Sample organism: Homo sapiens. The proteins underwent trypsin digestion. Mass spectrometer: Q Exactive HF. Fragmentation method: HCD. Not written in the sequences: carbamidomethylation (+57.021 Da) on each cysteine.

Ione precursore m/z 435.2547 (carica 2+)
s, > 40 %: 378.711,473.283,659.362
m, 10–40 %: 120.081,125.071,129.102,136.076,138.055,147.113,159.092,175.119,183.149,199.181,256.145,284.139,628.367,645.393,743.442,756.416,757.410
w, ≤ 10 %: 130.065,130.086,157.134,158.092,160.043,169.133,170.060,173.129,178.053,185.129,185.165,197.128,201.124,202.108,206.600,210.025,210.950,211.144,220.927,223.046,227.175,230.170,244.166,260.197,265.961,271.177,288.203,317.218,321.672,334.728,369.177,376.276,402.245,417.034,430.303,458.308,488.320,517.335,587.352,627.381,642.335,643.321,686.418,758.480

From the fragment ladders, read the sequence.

The precursor appears at m/z 435.2547 with charge 2+; its neutral mass is 868.495 Da.

y series, C-terminal residue first, counted from water plus a proton (19.018):
y1 175.119: +156.101 = R
y2 288.203: +113.084 = L/I
y3 402.245: +114.042 = N
y4 473.283: +71.038 = A
y5 659.362: +186.079 = W
y6 756.416: +97.054 = P
MH+ - last y ion: 113.09 = L/I

The sequence assigned to this spectrum is IPWANLR, and its computed mass is 868.492 Da. Caveat: nothing in these steps tells L from I.

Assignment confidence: confident, 99%
Peak labels:
659.36  y5
378.71  y6^2
473.28  y4
756.42  y6
256.15  internal PW-28
175.12  y1
284.14  internal PW
159.09  immonium W
183.15  a2
402.25  y3
211.14  b2
321.67  y5-17^2
288.20  y2
158.09  y1-17
271.18  y2-17
642.34  y5-17